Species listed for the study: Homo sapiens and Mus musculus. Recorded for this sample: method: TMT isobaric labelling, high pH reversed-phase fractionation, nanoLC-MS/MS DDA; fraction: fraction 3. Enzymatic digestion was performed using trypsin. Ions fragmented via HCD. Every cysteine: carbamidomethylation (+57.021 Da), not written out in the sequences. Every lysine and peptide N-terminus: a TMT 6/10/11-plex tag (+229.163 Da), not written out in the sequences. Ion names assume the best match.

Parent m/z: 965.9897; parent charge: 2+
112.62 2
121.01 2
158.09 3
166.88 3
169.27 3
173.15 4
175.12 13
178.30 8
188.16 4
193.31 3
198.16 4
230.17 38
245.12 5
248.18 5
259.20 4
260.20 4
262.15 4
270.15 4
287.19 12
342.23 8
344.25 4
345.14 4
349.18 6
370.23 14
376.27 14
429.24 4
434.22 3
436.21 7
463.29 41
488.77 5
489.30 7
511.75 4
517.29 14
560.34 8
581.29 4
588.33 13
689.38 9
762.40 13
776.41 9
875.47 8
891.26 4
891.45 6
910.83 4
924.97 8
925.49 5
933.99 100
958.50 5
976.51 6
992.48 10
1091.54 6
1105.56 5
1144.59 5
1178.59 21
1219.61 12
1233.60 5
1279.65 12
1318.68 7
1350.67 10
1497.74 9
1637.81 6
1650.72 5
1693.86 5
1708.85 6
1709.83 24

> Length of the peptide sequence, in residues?
Residue count: 16.

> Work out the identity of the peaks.
m/z 175.12: y1 +R
m/z 262.15: y2 +S
m/z 349.18: y3 +S
m/z 436.21: y4 +S
m/z 762.40: y7 +NVL
m/z 891.45: y8 +E
m/z 992.48: y9 +T
m/z 1091.54: y10 +V
m/z 1178.59: y11 +S
m/z 1279.65: y12 +T
m/z 1350.67: y13 +A
m/z 1497.74: y14 +F
m/z 287.19: b1 +G
m/z 434.22: b2 +M(+15.99)
m/z 581.29: b3 +F
m/z 158.09: y1-NH3
m/z 245.12: y2-NH3
m/z 370.23: b2-CH4SO
m/z 517.29: b3-CH4SO
m/z 588.33: b4-CH4SO
m/z 689.38: b5-CH4SO
m/z 776.41: b6-CH4SO
m/z 875.47: b7-CH4SO
m/z 1105.56: b9-CH4SO
m/z 1219.61: b10-CH4SO
m/z 1318.68: b11-CH4SO
m/z 259.20: a1
m/z 933.99: parent-CH4SO++
m/z 230.17: cleaved tag

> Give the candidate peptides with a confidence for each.
GM(+15.99)FATSVTENVLSSSR
Probability: 0.99

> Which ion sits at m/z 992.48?
That's y9 at m/z 992.48, in other words the last 9 residues (TENVLSSSR), charge 1+.

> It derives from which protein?
Glycerol-3-phosphate acyltransferase 1, mitochondrial (Gpam, Q61586, Mus musculus), residues 123 to 138.